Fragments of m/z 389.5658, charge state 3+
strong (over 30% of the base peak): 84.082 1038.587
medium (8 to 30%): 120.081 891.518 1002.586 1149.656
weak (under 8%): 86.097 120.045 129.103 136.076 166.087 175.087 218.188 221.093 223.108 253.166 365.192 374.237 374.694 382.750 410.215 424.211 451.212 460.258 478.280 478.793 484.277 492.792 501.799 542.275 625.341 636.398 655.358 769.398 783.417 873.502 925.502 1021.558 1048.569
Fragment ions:
y1 +F: 166.087
y2 +G: 223.108
y4 +RY: 542.275
y5 +I: 655.358
y6 +N: 769.398
y7 +R: 925.502
y8 +L: 1038.587
y8-NH3: 1021.558
b6-NH3^2: 382.750
b8-NH3^2: 492.792
internal-YG: 221.093
imm. K-NH3: 84.082
imm. L/I: 86.097
imm. F: 120.081
imm. Y: 136.076
Likeliest peptide: KLRNIRYGF
How sure: very high
Also possible: none
Elemental formula: C54H87N17O12
Precursor error: +3.0 ppm
Intensity explained: 66%
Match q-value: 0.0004
From protein: Fatty acyl-CoA reductase 1 (FAR1, Q8WVX9)
Species: Homo sapiens
Neutral mass: 1165.676 Da

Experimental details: The origin of the sample is Homo sapiens. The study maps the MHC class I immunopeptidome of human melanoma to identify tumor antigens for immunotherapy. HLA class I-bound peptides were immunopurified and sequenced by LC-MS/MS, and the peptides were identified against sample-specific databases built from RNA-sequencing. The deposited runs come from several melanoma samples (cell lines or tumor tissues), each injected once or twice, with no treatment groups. Recorded for this sample: extract: MHC class I immunoprecipitated peptides. Peptides analyzed as is, no protease digest. Instrument of acquisition: orbitrap.